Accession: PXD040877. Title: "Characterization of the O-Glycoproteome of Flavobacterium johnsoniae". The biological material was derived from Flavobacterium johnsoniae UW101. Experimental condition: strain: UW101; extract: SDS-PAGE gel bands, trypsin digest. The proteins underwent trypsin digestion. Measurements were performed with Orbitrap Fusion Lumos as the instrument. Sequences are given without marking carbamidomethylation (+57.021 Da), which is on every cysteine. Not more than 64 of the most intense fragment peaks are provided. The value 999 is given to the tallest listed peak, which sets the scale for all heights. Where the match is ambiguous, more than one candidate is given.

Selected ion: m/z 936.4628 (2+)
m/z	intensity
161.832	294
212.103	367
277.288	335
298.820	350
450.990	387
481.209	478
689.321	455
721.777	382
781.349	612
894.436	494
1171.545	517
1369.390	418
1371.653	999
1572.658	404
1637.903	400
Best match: GTQTLSLNYLTQASCSK 0.90
Modifications: only the fixed ones | Theoretical neutral mass: 1870.9095 Da | Mass error: +0.8 ppm | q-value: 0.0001 | Taxon: Flavobacterium johnsoniae | Observed mass: 1870.911 Da
Interpreted peaks: 481.209 = y4 | 781.349 = y7 | 894.436 = y8 | 1171.545 = y10 | 1371.653 = y12